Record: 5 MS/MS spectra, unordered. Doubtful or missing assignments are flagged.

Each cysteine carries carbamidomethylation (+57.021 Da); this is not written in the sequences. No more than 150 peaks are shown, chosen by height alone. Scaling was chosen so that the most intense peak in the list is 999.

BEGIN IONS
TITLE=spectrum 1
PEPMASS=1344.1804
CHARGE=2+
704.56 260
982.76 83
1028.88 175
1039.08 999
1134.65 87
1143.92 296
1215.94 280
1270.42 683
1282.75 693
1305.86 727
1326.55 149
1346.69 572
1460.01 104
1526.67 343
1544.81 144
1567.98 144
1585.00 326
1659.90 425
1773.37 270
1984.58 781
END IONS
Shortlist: {"LSSELSGSINDLNTLDPNLLFDPGR": "uncertain, 60%"}
Fragment annotation: 704.56 = y6, 1028.88 = y9, 1143.92 = y10, 1544.81 = b15, 1567.98 = y14-17, 1585.00 = y14, 1659.90 = b16

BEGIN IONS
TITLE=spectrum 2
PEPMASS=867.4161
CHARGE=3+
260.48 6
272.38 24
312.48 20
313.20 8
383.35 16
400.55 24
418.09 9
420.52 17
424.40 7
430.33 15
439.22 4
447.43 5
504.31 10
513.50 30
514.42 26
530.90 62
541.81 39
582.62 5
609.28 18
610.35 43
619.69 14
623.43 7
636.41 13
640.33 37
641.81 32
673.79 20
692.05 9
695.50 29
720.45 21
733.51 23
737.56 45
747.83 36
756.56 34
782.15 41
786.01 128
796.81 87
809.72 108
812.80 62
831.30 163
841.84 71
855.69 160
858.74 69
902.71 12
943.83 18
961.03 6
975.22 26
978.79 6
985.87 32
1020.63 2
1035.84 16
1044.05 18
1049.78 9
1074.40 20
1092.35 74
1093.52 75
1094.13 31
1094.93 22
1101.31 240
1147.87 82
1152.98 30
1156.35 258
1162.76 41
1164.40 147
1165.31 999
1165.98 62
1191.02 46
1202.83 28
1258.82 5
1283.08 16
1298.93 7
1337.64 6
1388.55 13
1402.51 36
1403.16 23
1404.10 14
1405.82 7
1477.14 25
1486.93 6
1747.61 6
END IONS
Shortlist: {"HQPANAQIGLM(+15.99)EGNTFCTTLQPR": "probable, 90%"}
Fragment annotation: 272.38 = y2, 513.50 = y4, 786.01 = y13^2, 1101.31 = b20^2, 1156.35 = b21-18^2, 1165.31 = b21^2

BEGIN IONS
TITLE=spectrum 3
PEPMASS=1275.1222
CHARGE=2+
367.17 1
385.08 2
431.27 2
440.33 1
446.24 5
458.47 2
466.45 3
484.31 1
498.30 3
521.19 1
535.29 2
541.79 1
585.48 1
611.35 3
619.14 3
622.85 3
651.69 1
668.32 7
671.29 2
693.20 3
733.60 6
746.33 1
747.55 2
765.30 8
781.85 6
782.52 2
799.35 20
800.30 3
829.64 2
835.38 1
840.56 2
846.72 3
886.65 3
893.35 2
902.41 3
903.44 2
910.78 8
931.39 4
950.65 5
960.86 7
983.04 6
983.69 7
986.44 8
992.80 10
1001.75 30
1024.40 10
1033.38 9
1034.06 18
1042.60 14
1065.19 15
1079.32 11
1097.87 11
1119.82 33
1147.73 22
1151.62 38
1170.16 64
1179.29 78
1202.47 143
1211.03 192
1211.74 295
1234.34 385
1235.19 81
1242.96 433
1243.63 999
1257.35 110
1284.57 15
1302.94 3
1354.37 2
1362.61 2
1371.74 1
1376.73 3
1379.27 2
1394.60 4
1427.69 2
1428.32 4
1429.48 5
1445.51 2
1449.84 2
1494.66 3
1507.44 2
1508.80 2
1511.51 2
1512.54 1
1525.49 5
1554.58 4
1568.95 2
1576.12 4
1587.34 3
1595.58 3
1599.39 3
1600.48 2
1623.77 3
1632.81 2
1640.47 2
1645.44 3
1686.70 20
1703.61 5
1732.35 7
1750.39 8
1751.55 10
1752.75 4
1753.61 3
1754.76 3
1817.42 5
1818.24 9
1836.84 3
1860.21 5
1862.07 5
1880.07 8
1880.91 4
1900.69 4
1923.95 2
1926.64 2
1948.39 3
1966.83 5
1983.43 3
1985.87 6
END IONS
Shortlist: no peptide assigned

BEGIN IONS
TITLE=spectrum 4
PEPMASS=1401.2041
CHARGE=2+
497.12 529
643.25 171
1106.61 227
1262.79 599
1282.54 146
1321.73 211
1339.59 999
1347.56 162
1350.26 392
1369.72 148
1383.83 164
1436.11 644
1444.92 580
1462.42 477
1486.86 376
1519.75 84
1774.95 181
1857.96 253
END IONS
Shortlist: {"TTQQDVASLLEEFGPIESINM(+15.99)IPPR": "uncertain, 60%"}
Fragment annotation: 1282.54 = y11, 1321.73 = y12-18, 1339.59 = y12, 1462.42 = b13, 1486.86 = y13, 1519.75 = b14, 1857.96 = y16

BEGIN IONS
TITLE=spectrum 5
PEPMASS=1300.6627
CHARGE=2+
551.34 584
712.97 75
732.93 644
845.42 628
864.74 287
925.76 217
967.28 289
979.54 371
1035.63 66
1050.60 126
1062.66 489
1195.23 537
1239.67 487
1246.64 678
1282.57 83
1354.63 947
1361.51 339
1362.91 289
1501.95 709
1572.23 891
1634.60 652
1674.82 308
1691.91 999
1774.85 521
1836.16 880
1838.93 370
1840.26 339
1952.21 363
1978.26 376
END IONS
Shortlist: {"M(+15.99)LIFGAIFGCLDPVATLAAVM(+15.99)TEK": "probable, 90%"}
Fragment annotation: 979.54 = y9, 1050.60 = y10, 1239.67 = b11, 1246.64 = y12, 1354.63 = b12, 1361.51 = y13, 1634.60 = y15, 1691.91 = y16, 1836.16 = b17, 1838.93 = y17, 1952.21 = y18, 1978.26 = b19

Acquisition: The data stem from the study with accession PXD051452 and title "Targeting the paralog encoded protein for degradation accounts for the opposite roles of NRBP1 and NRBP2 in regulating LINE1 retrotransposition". The sample material stems from Homo sapiens. The enzyme used for digestion was trypsin. Fragment masses are of low resolution, good to about 0.5 m/z.